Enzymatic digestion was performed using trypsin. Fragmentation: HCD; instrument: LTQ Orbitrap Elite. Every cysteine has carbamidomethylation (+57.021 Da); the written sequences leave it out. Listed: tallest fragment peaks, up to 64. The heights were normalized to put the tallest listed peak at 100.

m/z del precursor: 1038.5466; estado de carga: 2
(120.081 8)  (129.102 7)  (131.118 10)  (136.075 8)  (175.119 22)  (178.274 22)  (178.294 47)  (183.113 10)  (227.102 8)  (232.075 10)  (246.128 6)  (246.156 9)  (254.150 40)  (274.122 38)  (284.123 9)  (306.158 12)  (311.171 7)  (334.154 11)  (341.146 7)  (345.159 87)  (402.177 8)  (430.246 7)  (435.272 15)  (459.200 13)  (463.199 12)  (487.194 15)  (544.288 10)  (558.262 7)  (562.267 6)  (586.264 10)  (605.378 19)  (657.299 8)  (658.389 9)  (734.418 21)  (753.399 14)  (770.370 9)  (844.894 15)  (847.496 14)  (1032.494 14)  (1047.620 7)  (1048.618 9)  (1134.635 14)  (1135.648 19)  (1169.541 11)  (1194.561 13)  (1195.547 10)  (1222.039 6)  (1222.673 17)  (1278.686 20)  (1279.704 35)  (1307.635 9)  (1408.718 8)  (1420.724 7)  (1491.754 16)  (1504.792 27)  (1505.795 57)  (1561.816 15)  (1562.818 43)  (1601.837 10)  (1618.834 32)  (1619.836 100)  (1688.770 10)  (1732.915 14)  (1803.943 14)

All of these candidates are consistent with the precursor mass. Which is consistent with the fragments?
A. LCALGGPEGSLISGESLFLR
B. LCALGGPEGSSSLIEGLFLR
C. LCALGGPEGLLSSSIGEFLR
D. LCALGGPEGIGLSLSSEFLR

B

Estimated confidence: 99%
Peak assignments: 120.08 = F immonium, 175.12 = y1, 246.13 = a2, 274.12 = b2, 284.12 = internal GPE, 341.15 = internal GGPE, 345.16 = b3, 402.18 = internal CALG, 435.27 = y3, 605.38 = y5, 734.42 = y6, 847.50 = y7, 1047.62 = y9, 1048.62 = y9 iso1, 1134.64 = y10, 1135.65 = y10 iso1, 1278.69 = y12, 1504.79 = y14, 1561.82 = y15, 1601.84 = y16-NH3, 1618.83 = y16
Probable co-eluting peptide: FSDHVALLSVFQAWDDAR [z=2] - 246.16 = y2, 487.19 = b4, 586.26 = b5, 657.30 = b6, 1307.64 = y11, 1420.72 = y12, 1491.75 = y13